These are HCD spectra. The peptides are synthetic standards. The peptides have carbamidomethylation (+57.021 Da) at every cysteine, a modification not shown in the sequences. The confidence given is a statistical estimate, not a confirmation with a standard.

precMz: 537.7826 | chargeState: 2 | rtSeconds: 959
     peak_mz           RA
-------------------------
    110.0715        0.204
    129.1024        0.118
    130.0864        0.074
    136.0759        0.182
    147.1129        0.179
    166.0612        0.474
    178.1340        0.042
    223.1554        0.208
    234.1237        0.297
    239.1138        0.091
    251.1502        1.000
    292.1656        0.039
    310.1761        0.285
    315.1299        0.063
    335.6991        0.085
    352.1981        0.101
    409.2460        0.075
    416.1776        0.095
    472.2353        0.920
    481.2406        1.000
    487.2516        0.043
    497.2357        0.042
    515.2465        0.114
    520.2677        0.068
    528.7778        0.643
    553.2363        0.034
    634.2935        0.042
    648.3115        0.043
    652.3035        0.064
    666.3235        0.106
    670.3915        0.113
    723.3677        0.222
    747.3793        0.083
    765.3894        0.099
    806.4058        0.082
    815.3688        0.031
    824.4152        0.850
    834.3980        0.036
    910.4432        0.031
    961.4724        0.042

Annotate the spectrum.
147.1129  y_1 +K
310.1761  y_2 +Y
409.2460  y_3 +V
723.3677  y_6 +GEQ
824.4152  y_7 +T
961.4724  y_8 +H
481.2406  y_8²⁺
251.1502  b_2 +IH
352.1981  b_3 +T
666.3235  b_6 +GEQ
765.3894  b_7 +V
129.1024  y_1-H2O
130.0864  y_1-NH3
292.1656  y_2-H2O
806.4058  y_7-H2O
472.2353  y_8-H2O²⁺
648.3115  b_6-H2O
747.3793  b_7-H2O
910.4432  b_8-H2O
223.1554  a_2
528.7778  precursor-H2O²⁺
239.1138  HT internal
315.1299  GEQ internal
416.1776  TGEQ internal
110.0715  imm. H
136.0759  imm. Y

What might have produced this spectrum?
IHTGEQVYK
Confidence: firm

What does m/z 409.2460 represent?
mz=409.2460; ion=y_3; description=the last 3 residues (VYK), charge 1+

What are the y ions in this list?
y1, y2, y3, y6, y7 and y8.

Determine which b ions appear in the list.
b2, b3, b6 and b7.